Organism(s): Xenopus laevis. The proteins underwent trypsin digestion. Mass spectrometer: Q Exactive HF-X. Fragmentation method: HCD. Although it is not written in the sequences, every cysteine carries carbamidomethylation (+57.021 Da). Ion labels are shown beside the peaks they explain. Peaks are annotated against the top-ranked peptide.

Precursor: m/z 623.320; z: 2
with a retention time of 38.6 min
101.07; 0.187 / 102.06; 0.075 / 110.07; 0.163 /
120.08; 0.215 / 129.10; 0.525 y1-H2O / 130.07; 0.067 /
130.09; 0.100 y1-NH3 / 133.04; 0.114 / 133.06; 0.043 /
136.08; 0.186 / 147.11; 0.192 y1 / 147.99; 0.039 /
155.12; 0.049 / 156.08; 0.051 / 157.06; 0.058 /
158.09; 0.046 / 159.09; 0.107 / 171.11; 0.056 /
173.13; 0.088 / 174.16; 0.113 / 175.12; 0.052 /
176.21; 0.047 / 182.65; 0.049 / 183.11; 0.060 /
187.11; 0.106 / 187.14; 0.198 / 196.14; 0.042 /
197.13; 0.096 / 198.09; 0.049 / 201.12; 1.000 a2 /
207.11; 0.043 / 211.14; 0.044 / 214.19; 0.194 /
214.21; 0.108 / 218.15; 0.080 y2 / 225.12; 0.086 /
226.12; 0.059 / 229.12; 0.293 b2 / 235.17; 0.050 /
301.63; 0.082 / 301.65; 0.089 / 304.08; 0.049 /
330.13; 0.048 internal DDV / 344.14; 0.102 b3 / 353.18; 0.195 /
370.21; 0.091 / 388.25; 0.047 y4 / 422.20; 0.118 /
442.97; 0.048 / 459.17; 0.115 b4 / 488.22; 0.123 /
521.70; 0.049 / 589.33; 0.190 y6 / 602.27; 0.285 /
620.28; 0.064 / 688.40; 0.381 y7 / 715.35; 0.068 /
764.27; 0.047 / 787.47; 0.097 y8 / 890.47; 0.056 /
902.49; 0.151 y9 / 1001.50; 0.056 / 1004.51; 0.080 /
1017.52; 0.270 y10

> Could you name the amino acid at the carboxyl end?
The residue is lysine (K).

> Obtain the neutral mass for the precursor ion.
Neutral mass: 1244.625 Da; formula: (m/z − 1.00728) × 2.

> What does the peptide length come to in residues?
Its length is 12 residues.

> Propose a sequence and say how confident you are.
DLDDVVNSGLAK [secure, 99%]

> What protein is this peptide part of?
Large ribosomal subunit protein P2 (XELAEV_18011978mg, A0A974HXZ6), residues 74 to 85; number of other genes with the same peptide: 2.